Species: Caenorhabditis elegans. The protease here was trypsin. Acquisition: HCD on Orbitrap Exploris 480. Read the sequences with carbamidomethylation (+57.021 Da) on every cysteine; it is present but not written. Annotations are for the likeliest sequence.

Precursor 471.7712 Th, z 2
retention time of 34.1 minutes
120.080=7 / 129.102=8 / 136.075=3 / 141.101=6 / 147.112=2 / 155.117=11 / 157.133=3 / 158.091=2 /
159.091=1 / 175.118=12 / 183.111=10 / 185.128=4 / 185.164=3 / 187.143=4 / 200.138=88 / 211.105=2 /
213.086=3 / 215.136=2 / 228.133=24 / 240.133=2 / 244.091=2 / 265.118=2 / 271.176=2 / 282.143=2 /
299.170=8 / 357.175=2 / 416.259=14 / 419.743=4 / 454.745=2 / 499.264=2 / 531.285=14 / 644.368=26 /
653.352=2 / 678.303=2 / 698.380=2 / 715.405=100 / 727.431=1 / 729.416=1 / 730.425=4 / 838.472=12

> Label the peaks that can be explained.
175.118 (y1 +R) | 416.259 (y3 +QL) | 531.285 (y4 +D) | 644.368 (y5 +L) | 715.405 (y6 +A) | 228.133 (b2 +NI) | 299.170 (b3 +A) | 158.091 (y1-NH3) | 698.380 (y6-NH3) | 211.105 (b2-NH3) | 282.143 (b3-NH3) | 200.138 (a2) | 271.176 (a3) | 157.133 (int(IA-CO)) | 185.128 (int(IA)) | 244.091 (int(DQ)) | 357.175 (int(LDQ))

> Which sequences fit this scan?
{"NIALDQLR": "near certain, 99%"}

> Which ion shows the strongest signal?
mz=715.405; ion=y6; description=the last 6 residues (ALDQLR), charge 1+